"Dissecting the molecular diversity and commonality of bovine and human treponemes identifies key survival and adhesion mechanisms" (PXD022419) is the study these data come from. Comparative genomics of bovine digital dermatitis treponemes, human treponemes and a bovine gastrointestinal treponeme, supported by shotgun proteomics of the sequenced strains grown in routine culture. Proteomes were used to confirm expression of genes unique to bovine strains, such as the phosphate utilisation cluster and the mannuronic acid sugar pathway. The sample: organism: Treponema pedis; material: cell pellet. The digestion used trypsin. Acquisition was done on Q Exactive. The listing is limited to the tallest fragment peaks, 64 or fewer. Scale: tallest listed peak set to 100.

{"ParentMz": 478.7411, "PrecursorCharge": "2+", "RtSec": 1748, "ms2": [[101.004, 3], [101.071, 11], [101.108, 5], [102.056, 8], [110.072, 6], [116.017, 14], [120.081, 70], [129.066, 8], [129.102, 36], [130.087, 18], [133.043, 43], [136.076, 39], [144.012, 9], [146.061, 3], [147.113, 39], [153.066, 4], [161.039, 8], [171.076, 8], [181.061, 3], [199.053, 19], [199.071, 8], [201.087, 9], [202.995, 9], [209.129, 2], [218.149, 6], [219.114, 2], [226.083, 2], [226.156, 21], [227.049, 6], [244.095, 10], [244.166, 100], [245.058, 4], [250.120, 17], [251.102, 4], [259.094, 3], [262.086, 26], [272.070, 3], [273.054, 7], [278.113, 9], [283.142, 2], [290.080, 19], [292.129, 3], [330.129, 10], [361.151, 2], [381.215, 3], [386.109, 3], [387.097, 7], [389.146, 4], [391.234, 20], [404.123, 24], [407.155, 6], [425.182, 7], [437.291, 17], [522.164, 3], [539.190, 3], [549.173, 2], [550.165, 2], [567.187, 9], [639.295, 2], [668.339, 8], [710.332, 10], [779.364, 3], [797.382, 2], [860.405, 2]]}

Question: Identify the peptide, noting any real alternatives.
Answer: VFAEEYAK [0.98]

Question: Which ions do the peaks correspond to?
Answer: imm K at 101.108, imm E at 102.056, imm F at 120.081, y1-18 at 129.102, y1-17 at 130.087, imm Y at 136.076, y1 at 147.113, y2 at 218.149, internal-AEE at 330.129, y3 at 381.215, y5 at 639.295, y6 at 710.332
Likely interfering peptide: C(cam)ENYFPK, 2+, precursor 479.21. Ions: y2 at 244.166, b2 at 290.080, y3 at 391.234, b3 at 404.123, b4 at 567.187, y5 at 668.339, y6 at 797.382